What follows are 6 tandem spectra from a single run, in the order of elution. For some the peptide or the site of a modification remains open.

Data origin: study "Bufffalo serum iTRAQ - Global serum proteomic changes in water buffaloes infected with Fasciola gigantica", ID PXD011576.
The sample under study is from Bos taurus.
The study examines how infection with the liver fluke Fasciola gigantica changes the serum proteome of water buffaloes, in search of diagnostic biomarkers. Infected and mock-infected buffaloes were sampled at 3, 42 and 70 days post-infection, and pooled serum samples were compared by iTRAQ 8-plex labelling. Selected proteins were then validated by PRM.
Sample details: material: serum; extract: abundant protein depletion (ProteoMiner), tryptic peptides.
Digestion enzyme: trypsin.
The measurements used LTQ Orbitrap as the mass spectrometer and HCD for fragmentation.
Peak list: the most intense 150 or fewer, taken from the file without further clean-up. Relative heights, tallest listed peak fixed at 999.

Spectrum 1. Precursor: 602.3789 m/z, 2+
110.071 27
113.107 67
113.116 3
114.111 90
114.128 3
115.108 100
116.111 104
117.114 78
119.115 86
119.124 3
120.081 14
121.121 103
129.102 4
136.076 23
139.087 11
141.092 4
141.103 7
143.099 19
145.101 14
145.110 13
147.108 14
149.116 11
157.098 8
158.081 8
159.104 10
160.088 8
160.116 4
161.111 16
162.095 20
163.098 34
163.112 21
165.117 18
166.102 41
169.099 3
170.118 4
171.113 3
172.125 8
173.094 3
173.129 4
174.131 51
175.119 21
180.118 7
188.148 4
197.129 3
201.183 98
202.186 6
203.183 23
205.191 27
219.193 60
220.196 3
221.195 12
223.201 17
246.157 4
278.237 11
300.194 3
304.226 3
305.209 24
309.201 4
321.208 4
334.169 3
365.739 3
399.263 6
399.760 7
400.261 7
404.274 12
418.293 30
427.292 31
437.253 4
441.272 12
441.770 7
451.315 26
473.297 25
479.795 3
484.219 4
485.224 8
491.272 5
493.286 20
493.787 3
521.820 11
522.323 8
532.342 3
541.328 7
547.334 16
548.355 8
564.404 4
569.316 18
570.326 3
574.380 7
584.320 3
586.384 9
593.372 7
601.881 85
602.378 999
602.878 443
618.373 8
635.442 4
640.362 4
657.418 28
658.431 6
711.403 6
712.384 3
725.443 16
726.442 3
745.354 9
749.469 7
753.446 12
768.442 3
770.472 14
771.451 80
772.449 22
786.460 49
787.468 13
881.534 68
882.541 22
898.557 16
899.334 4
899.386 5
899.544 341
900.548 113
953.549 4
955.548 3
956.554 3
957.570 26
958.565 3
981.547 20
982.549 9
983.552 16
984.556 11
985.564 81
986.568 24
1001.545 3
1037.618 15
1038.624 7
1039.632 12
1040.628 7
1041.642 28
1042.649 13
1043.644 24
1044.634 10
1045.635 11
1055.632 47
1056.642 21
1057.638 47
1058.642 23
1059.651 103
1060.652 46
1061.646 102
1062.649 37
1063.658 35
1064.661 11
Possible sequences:
1. [iTRAQ8plex]-LEALQR[Methyl]R (prob. 0.40)
Fragment assignments: 175.119 = y1, 473.297 = y3, 586.384 = y4, 657.418 = y5, 786.460 = y6, 418.293 = b1, 547.334 = b2, 618.373 = b3, 768.442 = y6-H2O, 593.372 = p-H2O(2+), 602.378 = p(2+), 113.107 = reporter ion, 113.116 = reporter ion, 114.111 = reporter ion, 115.108 = reporter ion, 116.111 = reporter ion, 117.114 = reporter ion, 119.115 = reporter ion, 121.121 = reporter ion, 602.878 = p(2+) isotope, 787.468 = y6 isotope

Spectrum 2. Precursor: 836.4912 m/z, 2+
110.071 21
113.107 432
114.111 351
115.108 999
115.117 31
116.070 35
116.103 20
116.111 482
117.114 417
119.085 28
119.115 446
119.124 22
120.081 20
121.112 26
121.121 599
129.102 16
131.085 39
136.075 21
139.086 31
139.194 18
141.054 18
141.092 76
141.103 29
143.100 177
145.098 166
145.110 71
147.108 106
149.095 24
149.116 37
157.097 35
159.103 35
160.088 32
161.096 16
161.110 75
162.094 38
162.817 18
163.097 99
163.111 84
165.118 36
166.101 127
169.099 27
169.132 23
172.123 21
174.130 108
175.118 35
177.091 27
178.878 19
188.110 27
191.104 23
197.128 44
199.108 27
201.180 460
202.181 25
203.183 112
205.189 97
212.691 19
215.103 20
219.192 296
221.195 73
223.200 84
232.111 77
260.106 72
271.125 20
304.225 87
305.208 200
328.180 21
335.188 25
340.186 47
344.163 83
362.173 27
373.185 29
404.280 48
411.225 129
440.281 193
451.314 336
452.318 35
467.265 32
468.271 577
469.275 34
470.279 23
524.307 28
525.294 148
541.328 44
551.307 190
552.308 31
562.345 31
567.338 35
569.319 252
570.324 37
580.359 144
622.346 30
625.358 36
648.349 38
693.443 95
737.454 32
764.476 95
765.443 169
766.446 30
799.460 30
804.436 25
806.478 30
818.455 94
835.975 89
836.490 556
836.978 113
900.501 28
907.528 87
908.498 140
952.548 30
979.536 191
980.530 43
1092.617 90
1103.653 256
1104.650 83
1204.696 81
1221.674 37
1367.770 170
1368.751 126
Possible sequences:
1. [iTRAQ8plex]-YTPVE[Methyl]AIEK[iTRAQ8plex] (prob. 0.90)
Fragment assignments: 451.314 = y1, 580.359 = y2, 693.443 = y3, 764.476 = y4, 907.528 = y5, 1103.653 = y7, 1204.696 = y8, 468.271 = b1, 569.319 = b2, 765.443 = b4, 908.498 = b5, 979.536 = b6, 1092.617 = b7, 1221.674 = b8, 562.345 = y2-H2O, 551.307 = b2-H2O, 440.281 = a1, 541.328 = a2, 836.490 = p(2+), 340.186 = internal PVE[Methyl], 524.307 = internal PVE[Methyl]AI, 136.075 = Imm-Y, 305.208 = whole tag, 113.107 = reporter ion, 114.111 = reporter ion, 115.108 = reporter ion, 115.117 = reporter ion, 116.103 = reporter ion, 116.111 = reporter ion, 117.114 = reporter ion, 119.115 = reporter ion, 121.112 = reporter ion, 121.121 = reporter ion, 452.318 = y1 isotope, 469.275 = b1 isotope, 470.279 = b1 2nd isotope, 552.308 = b2-H2O isotope, 570.324 = b2 isotope, 766.446 = b4 isotope, 1104.650 = y7 isotope

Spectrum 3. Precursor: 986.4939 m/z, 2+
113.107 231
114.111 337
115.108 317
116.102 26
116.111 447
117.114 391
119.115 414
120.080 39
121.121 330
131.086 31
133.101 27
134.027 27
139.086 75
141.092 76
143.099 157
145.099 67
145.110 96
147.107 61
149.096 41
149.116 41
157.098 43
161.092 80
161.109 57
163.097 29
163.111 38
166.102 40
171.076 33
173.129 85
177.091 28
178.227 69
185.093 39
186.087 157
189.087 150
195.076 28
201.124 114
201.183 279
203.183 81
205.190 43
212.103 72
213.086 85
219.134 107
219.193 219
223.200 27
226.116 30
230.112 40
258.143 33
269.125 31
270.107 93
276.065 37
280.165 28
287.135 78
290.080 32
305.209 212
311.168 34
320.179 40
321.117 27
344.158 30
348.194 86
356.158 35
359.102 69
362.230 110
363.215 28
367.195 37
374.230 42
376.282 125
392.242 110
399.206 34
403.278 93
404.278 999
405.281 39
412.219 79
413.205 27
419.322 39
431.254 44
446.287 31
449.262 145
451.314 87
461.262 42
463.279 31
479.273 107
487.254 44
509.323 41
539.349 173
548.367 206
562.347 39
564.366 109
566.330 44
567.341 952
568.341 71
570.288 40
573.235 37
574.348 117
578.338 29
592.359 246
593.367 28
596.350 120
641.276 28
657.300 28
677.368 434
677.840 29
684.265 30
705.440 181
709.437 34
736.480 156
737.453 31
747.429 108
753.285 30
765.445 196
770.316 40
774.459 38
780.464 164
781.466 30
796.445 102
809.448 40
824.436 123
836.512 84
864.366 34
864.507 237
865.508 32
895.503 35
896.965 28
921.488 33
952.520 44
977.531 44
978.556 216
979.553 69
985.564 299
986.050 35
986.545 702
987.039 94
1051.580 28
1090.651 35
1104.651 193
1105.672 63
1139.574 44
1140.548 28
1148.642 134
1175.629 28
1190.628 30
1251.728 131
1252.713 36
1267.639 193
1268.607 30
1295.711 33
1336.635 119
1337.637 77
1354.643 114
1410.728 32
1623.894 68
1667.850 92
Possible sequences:
1. [+304.2054]-VYPTVNC[+58.0055]QSLGQTSL (prob. 0.90)
Fragment assignments: 219.134 = y2, 320.179 = y3, 404.278 = b1, 567.341 = b2, 765.445 = b4, 864.507 = b5, 978.556 = b6, 1139.574 = b7, 1267.639 = b8, 1354.643 = b9, 201.124 = y2-H2O, 487.254 = y5-H2O, 747.429 = b4-H2O, 1336.635 = b9-H2O, 376.282 = a1, 539.349 = a2, 836.512 = a5, 258.143 = internal SLG, 269.125 = internal GQT-H2O, 287.135 = internal GQT, 412.219 = internal PTVN, 573.235 = internal PTVNC[+58.0055], 305.209 = whole tag, 113.107 = reporter ion, 114.111 = reporter ion, 115.108 = reporter ion, 116.102 = reporter ion, 116.111 = reporter ion, 117.114 = reporter ion, 119.115 = reporter ion, 121.121 = reporter ion, 405.281 = b1 isotope, 568.341 = b2 isotope, 865.508 = b5 isotope, 979.553 = b6 isotope, 1337.637 = b9-H2O isotope

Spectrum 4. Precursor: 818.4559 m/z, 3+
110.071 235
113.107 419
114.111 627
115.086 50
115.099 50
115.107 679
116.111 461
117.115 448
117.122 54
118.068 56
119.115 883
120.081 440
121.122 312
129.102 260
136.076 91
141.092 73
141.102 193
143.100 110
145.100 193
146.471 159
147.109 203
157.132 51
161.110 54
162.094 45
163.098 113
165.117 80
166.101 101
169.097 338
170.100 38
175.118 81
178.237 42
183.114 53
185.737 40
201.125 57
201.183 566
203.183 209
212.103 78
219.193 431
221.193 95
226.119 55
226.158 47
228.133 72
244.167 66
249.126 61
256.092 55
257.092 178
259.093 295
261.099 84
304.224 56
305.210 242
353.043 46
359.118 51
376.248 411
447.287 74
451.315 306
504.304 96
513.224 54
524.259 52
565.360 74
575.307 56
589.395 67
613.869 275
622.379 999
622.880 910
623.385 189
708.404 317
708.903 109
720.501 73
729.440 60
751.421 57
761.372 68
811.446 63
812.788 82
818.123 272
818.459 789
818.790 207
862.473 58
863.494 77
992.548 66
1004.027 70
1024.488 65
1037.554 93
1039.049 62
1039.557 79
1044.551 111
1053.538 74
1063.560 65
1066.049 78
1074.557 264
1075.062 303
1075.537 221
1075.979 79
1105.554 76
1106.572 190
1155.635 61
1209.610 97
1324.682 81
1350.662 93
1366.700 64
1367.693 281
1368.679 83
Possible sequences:
1. [iTRAQ8plex]-AAGLAFSDGDHRTEIRK[iTRAQ8plex] selected as M+1 (prob. 0.65)
Fragment assignments: 451.315 = y1, 226.158 = y1(2+), 720.501 = y3, 622.379 = y7(2+), 708.404 = y9(2+), 1039.049 = y16(2+), 376.248 = b1, 447.287 = b2, 504.304 = b3, 1037.554 = b8, 1209.610 = b10, 613.869 = y7-NH3(2+), 818.123 = p(3+), 524.259 = internal HRTE, 110.071 = Imm-H, 305.210 = whole tag, 113.107 = reporter ion, 114.111 = reporter ion, 115.107 = reporter ion, 116.111 = reporter ion, 117.115 = reporter ion, 117.122 = reporter ion, 119.115 = reporter ion, 121.122 = reporter ion, 622.880 = y7(2+) isotope, 623.385 = y7(2+) 2nd isotope, 708.903 = y9(2+) isotope, 818.459 = p(3+) isotope, 818.790 = p(3+) 2nd isotope, 1039.557 = y16(2+) isotope

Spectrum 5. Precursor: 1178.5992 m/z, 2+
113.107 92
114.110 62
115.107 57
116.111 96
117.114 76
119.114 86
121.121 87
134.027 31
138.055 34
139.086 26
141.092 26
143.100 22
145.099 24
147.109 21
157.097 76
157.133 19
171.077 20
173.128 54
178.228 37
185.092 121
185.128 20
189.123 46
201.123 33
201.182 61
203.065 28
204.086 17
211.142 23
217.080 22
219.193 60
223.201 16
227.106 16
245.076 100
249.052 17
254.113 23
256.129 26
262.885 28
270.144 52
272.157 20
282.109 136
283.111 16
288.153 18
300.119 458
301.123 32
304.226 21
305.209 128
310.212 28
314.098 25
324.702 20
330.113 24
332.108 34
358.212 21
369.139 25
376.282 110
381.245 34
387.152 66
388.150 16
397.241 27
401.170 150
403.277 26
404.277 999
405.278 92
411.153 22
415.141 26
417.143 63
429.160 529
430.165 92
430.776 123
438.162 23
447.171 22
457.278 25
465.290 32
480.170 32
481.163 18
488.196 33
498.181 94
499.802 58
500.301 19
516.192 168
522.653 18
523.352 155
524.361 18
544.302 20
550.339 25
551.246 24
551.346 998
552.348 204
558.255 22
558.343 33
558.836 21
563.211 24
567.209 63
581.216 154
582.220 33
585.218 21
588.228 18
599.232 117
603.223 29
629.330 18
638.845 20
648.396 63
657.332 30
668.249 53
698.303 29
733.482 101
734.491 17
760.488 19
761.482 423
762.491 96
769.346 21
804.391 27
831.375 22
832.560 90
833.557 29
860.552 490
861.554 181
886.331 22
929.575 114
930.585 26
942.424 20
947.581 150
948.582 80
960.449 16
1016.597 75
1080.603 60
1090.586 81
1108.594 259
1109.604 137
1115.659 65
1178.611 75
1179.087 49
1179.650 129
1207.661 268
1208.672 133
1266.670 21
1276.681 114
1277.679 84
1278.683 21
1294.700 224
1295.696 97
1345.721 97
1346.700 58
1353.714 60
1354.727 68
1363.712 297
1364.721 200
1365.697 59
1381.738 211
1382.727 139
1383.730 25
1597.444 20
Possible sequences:
1. [+304.2054]-VFPLVSC[+58.0055]VSSPSDESTVALG (prob. 0.90)
Fragment assignments: 189.123 = y2, 404.277 = b1, 551.346 = b2, 648.396 = b3, 761.482 = b4, 860.552 = b5, 947.581 = b6, 1108.594 = b7, 1207.661 = b8, 1294.700 = b9, 1381.738 = b10, 929.575 = b6-H2O, 1090.586 = b7-H2O, 1276.681 = b9-H2O, 1363.712 = b10-H2O, 376.282 = a1, 523.352 = a2, 733.482 = a4, 832.560 = a5, 1080.603 = a7, 157.097 = internal SP-CO, 157.133 = internal AL-CO, 173.128 = internal TV-CO, 185.092 = internal SP, 185.128 = internal AL, 201.123 = internal TV, 203.065 = internal SD, 211.142 = internal PL, 217.080 = internal ES, 245.076 = internal DE, 249.052 = internal SC[+58.0055], 270.144 = internal STV-H2O, 272.157 = internal TVA, 282.109 = internal PSD-H2O, 288.153 = internal STV, 300.119 = internal PSD, 310.212 = internal PLV, 314.098 = internal SDE-H2O, 332.108 = internal SDE, 358.212 = internal FPL, 397.241 = internal PLVS, 429.160 = internal PSDE, 457.278 = internal FPLV, 516.192 = internal PSDES, 558.255 = internal PLVSC[+58.0055], 305.209 = whole tag, 113.107 = reporter ion, 114.110 = reporter ion, 115.107 = reporter ion, 116.111 = reporter ion, 117.114 = reporter ion, 119.114 = reporter ion, 121.121 = reporter ion, 283.111 = internal PSD-H2O isotope, 301.123 = internal PSD isotope, 405.278 = b1 isotope, 430.165 = internal PSDE isotope, 552.348 = b2 isotope, 734.491 = a4 isotope, 762.491 = b4 isotope, 833.557 = a5 isotope, 861.554 = b5 isotope, 930.585 = b6-H2O isotope, 948.582 = b6 isotope, 1109.604 = b7 isotope, 1208.672 = b8 isotope, 1277.679 = b9-H2O isotope, 1278.683 = b9-H2O 2nd isotope, 1295.696 = b9 isotope, 1364.721 = b10-H2O isotope

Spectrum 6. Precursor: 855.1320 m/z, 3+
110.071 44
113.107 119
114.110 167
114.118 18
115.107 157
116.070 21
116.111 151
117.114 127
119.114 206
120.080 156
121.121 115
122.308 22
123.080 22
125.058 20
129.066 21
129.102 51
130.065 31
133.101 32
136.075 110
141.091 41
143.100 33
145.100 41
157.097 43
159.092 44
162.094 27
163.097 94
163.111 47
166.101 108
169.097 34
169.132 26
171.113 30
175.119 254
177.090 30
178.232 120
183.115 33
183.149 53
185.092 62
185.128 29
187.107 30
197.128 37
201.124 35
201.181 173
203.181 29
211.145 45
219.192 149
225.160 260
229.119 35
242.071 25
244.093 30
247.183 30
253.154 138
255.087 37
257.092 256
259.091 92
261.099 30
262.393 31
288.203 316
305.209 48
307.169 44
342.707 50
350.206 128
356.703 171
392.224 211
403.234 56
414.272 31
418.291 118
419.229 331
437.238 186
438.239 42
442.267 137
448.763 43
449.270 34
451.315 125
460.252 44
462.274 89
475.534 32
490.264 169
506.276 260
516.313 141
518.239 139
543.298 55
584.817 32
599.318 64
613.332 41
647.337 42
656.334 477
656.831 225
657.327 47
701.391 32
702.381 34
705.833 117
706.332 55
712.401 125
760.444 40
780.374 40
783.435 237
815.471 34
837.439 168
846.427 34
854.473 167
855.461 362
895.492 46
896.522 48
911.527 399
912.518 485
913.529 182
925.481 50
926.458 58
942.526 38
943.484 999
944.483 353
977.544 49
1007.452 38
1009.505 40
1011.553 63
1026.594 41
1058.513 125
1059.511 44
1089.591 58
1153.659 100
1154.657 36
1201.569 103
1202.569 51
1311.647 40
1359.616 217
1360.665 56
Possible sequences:
1. [iTRAQ8plex]-HGGGVALDGQDVQIPLLQ[Deamidated]GDLR (prob. 0.95)
Fragment assignments: 175.119 = y1, 288.203 = y2, 403.234 = y3, 460.252 = y4, 702.381 = y6, 815.471 = y7, 912.518 = y8, 1153.659 = y10, 442.267 = b1, 613.332 = b4, 307.169 = b4(2+), 712.401 = b5, 356.703 = b5(2+), 783.435 = b6, 392.224 = b6(2+), 896.522 = b7, 448.763 = b7(2+), 1011.553 = b8, 506.276 = b8(2+), 1311.647 = b11, 656.334 = b11(2+), 895.492 = y8-NH3, 647.337 = b11-H2O(2+), 414.272 = a1, 110.071 = Imm-H, 113.107 = reporter ion, 114.110 = reporter ion, 114.118 = reporter ion, 115.107 = reporter ion, 116.111 = reporter ion, 117.114 = reporter ion, 119.114 = reporter ion, 121.121 = reporter ion, 656.831 = b11(2+) isotope, 657.327 = b11(2+) 2nd isotope, 913.529 = y8 isotope, 1154.657 = y10 isotope